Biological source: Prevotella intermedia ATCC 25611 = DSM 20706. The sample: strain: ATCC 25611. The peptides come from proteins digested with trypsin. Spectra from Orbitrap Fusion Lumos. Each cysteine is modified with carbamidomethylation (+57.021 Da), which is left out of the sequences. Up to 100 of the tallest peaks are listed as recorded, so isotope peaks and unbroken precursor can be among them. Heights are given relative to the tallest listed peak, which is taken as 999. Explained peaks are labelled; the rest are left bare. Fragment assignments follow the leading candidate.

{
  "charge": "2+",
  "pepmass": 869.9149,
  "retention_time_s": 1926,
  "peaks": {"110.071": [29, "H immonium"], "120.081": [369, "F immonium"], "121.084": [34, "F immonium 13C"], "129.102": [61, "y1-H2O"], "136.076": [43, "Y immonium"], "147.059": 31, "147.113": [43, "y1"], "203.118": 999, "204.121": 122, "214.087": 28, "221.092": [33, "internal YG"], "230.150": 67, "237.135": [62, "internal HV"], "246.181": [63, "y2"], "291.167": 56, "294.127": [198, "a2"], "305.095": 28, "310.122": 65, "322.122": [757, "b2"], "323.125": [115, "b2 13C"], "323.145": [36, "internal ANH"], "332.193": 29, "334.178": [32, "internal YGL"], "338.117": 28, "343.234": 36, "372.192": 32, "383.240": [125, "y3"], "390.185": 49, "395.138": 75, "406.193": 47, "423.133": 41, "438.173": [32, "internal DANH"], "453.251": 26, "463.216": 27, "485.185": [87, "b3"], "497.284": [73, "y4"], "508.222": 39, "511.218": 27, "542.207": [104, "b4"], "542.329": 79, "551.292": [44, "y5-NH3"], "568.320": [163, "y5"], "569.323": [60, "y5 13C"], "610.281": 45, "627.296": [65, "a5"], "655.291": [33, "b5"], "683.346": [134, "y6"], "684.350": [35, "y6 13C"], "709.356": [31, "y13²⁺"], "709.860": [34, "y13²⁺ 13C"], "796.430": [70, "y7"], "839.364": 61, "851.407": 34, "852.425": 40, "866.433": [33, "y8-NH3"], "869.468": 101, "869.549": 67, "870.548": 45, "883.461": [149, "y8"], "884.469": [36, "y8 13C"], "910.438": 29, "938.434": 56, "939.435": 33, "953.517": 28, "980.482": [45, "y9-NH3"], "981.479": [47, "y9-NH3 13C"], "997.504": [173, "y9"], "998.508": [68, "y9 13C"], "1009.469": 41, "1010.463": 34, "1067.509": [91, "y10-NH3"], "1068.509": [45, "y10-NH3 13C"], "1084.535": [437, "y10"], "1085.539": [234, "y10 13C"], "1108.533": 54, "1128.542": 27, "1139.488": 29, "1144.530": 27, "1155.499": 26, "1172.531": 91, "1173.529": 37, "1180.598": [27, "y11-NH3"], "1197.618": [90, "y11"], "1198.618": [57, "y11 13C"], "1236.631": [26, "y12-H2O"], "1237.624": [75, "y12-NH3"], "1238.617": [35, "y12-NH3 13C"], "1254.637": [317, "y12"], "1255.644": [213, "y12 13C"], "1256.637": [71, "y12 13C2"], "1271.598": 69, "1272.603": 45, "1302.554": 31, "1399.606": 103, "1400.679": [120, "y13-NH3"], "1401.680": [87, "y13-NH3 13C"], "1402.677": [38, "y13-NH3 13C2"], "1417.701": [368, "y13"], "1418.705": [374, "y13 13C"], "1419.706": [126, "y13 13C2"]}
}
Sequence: [Carbamyl]-FMYGLSNSLDANHVK
Match probability: 65%
Precursor neutral mass: 1737.815 Da